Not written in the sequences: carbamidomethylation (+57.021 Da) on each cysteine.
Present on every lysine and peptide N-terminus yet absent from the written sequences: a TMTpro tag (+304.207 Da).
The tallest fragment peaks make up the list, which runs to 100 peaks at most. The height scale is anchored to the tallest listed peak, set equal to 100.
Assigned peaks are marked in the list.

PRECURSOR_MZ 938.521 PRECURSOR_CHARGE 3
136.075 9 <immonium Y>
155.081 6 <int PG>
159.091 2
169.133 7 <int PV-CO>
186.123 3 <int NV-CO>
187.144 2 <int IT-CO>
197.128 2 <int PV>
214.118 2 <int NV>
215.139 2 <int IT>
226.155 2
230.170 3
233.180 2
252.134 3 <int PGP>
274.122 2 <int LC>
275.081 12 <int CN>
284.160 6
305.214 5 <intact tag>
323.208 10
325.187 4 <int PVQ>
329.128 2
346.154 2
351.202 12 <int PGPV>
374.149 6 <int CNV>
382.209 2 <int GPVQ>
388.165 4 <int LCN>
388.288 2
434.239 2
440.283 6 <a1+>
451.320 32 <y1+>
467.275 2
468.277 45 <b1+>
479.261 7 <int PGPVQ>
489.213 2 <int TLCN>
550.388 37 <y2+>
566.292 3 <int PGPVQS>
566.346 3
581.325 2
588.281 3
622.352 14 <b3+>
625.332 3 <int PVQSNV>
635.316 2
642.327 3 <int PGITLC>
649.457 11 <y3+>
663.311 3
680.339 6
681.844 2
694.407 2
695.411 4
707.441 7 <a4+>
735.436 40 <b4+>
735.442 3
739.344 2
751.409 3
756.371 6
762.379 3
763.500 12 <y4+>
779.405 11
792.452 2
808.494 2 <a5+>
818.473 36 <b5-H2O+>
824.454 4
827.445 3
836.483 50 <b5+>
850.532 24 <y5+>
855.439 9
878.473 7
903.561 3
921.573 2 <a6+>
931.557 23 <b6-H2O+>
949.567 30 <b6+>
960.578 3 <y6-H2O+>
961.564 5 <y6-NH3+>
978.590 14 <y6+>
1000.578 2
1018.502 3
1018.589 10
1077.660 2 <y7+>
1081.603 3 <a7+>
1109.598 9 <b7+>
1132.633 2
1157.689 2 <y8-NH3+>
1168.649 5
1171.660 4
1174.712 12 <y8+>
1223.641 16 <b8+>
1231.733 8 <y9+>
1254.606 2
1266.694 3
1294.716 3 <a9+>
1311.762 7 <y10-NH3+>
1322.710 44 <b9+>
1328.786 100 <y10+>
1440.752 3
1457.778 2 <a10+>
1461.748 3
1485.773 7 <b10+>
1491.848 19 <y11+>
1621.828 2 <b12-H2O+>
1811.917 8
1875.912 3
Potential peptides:
1. YPGITLCNVYPGPVQSNVVK - high, 99%
PTMs: only the fixed ones; Matched intensity: 81%; Cleavages seen: 18 of 19; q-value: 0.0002; Protein's organism: Rattus norvegicus; Stretches of unproven order: P2-G3

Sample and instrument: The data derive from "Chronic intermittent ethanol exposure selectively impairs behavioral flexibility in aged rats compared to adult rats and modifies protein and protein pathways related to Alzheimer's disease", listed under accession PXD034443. The sample comes from Rattus norvegicus. Experimental condition: material: hippocampus; time: aged (70 weeks old at start); tmt mix: ethanol gavage and water gavage rats; fraction: 16. The peptides result from digestion with trypsin. Spectrometer: Q Exactive HF.